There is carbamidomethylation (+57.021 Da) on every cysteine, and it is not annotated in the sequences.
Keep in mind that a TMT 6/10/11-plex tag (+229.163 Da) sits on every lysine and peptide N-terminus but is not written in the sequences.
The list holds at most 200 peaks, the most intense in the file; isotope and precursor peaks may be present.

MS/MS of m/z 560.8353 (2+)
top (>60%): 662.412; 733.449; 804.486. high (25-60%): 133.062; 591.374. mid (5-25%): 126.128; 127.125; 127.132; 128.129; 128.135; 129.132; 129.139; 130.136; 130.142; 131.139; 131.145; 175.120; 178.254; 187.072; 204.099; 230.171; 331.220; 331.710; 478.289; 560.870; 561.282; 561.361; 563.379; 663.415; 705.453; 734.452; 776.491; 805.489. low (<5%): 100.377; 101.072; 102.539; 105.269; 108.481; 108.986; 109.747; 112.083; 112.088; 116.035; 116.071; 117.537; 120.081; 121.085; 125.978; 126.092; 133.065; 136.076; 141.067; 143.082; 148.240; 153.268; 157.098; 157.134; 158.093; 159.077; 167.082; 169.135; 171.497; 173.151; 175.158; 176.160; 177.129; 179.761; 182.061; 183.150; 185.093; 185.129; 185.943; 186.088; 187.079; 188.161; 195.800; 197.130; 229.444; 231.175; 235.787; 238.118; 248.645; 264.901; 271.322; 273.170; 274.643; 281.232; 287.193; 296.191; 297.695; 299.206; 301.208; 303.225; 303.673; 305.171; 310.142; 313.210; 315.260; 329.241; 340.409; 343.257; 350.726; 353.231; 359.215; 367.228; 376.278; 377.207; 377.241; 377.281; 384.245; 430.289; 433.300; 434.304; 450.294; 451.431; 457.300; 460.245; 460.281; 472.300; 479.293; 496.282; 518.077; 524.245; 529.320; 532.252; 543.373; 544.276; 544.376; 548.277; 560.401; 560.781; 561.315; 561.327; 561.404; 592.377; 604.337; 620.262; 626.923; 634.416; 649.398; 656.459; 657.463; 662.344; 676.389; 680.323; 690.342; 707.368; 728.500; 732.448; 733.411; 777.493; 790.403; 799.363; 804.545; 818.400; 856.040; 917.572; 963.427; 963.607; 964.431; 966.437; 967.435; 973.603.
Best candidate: TFLAAAIAN (prob. 99%)
Modified residues: only the fixed ones
Calculated mass: 1119.6491 Da
Bond coverage: 8 of 8
Protein: IstB domain protein ATP-binding protein (Dhaf_2785, B8FX90)
Protein's organism: Desulfitobacterium hafniense
Neutral mass: 1119.656 Da
Fragment ions:
133.062 y1
204.099 y2
331.220 b1
478.289 b2
591.374 b3
662.412 b4
733.449 b5
804.486 b6
917.572 b7
116.035 y1-NH3
186.088 y2-H2O
187.072 y2-NH3
460.281 b2-H2O
303.225 a1
450.294 a2
563.379 a3
634.416 a4
705.453 a5
776.491 a6
143.082 internal AA
157.134 internal LA-CO
185.129 internal LA
120.081 imm. F
230.171 whole tag
126.128 reporter ion
127.125 reporter ion
127.132 reporter ion
128.129 reporter ion
128.135 reporter ion
129.132 reporter ion
129.139 reporter ion
130.136 reporter ion
130.142 reporter ion
131.139 reporter ion
131.145 reporter ion
121.085 imm. F M+1
231.175 whole tag M+1
479.293 b2 M+1
592.377 b3 M+1
663.415 b4 M+1
734.452 b5 M+1
777.493 a6 M+1
805.489 b6 M+1

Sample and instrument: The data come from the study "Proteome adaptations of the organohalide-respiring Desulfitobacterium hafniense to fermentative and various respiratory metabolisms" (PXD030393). The specimen is from Desulfitobacterium hafniense DCB-2. Sample details: strain: DCB-2; material: cells; extract: OFF-Gel peptide fraction; fraction: 07. Protease: trypsin. Recorded with HCD fragmentation (instrument: Orbitrap Fusion Lumos).